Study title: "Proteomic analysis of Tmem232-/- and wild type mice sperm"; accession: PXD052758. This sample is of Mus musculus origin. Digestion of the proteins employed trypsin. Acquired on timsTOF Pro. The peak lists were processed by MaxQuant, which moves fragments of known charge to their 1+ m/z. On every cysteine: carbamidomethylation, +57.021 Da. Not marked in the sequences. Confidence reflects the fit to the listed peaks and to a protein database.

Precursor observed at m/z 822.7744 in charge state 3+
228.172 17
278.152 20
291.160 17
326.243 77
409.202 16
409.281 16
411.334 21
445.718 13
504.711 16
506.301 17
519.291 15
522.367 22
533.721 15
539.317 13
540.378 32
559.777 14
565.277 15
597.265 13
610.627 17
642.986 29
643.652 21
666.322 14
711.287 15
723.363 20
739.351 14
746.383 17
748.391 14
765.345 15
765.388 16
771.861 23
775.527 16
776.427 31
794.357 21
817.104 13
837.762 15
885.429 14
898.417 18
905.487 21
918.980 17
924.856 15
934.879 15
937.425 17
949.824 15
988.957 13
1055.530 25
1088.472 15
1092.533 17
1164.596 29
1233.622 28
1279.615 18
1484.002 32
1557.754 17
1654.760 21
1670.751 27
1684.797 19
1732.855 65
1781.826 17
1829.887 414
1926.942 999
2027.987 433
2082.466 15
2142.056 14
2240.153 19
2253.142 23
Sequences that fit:
* VILITPPPLCEAAWEKECVLK	0.90
PTMs: only the fixed ones; Theoretical neutral mass: 2465.3062 Da; Explained intensity: 71%; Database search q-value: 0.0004; Source protein: Isoamyl acetate-hydrolyzing esterase 1 homolog (Iah1, Q9DB29); Residues: 128-148
Assignments: 326.243 (b(3)), 519.291 (y(4)), 522.367 (b(5)-18), 540.378 (b(5)), 565.277 (internal-PPPLC), 597.265 (internal-PPLCE), 776.427 (y(6)), 817.104 (p-17^3), 905.487 (y(7)), 1233.622 (y(10)), 1732.855 (y(14)), 1829.887 (y(15)), 1926.942 (y(16)), 2027.987 (y(17))